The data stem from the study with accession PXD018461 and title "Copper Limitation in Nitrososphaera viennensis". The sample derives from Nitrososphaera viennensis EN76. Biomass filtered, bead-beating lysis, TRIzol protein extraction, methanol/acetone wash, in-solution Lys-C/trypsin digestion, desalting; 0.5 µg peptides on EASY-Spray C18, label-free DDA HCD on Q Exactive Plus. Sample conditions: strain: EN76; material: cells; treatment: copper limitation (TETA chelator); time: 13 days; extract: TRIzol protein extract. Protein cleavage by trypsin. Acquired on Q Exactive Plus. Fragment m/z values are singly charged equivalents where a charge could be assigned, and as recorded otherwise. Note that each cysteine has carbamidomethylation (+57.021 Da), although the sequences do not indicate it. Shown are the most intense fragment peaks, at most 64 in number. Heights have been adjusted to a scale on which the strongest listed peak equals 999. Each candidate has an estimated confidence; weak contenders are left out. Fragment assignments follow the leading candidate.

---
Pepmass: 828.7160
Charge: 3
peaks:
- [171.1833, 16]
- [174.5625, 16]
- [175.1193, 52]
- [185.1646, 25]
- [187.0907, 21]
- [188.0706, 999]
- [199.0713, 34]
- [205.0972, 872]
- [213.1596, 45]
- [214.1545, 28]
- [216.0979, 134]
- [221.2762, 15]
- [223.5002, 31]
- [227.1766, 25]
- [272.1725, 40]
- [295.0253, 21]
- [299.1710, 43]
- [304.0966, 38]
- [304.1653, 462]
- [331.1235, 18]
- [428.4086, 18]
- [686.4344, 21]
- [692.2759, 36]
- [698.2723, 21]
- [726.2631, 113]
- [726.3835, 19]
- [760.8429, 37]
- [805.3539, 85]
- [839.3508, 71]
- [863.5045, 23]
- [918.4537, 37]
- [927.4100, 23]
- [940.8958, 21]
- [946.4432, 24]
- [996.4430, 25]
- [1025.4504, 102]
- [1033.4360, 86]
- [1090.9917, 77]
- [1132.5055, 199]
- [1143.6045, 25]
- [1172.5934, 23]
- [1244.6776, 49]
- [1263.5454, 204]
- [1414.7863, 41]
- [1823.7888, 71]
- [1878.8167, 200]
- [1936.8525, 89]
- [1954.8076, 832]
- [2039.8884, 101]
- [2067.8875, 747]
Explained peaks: y1 at 205.0972, y2 at 304.1653, b2 at 216.0979, b3 at 331.1235, b6 at 726.2631, b7 at 839.3508, b9 at 1033.4360, b10 at 1132.5055, b11 at 1263.5454, b13^2 at 760.8429, b16 at 1823.7888, b17 at 1954.8076, b18 at 2067.8875, b19^2 at 1090.9917, y8-18 at 946.4432, b2-17 at 199.0713, b18-18^2 at 1025.4504, a6 at 698.2723, a18 at 2039.8884, internal-IV-28 at 185.1646, internal-IV at 213.1596, internal-II at 227.1766, internal-MDG at 304.0966
Suggested sequence: SQDEEHIGHVMKEMDGMIIVW
Confidence: 99%
Runners-up: none in contention
Modified residues: none
Calculated mass: 2483.1283 Da
Error: -0.9 ppm
Cleavages seen: 13 of 20
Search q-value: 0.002
Neutral mass: 2483.126 Da
Stretches of unproven order: S1-Q2, E4-H6, G8-H9, K12-E13, M14-G16